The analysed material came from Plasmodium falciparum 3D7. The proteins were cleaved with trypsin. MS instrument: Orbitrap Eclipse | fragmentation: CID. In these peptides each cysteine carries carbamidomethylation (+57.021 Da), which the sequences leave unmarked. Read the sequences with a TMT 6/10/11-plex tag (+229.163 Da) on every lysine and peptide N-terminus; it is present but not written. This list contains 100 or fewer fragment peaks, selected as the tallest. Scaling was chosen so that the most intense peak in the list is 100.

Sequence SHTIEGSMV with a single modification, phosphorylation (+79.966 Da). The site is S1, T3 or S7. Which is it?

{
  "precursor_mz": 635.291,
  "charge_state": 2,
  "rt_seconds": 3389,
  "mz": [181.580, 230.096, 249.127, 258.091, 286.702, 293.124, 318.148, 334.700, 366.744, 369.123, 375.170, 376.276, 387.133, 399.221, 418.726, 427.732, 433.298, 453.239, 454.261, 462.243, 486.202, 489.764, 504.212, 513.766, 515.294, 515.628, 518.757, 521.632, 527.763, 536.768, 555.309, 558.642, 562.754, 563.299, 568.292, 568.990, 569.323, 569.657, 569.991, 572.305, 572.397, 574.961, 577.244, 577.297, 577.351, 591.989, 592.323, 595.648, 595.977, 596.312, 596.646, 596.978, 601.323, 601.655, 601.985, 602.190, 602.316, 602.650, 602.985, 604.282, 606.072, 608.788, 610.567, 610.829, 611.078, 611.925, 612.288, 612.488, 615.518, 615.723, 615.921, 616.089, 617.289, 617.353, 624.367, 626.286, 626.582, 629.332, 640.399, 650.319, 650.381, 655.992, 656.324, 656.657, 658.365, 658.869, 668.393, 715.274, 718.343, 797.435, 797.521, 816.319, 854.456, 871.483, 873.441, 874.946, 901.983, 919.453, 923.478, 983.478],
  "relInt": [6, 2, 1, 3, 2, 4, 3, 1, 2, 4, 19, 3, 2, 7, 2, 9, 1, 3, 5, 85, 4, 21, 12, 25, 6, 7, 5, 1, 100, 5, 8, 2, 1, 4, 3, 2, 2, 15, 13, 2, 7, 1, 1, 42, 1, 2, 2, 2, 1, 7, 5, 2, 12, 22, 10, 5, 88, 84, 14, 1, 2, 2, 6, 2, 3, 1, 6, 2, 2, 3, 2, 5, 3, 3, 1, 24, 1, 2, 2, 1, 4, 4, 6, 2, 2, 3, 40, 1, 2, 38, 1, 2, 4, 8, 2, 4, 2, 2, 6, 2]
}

The assignment to S7 agrees with b6(2+) at 427.732, b4 at 668.393 and b5 at 797.435, while the assignment to T3 does not. The evidence from b6(2+) at 427.732, b4 at 668.393 and b5 at 797.435 fits S7 and not S1. Result: site S7, SHTIEGS(+79.97)MV.

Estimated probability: 0.99
Peak assignments:
249.13,y2
318.15,y3-H3PO4
334.70,b4(2+)
375.17,y4-H3PO4
399.22,b5(2+)
418.73,b6-H2O(2+)
427.73,b6(2+)
454.26,b2
462.24,b7-H3PO4(2+)
504.21,y5-H3PO4
527.76,b8-H3PO4(2+)
555.31,b3
602.19,y5
626.29,parent-H2O(2+)
640.40,a4
650.38,b4-H2O
668.39,b4
715.27,y6
718.34,y7-H3PO4
797.44,b5
816.32,y7
854.46,b6
923.48,b7-H3PO4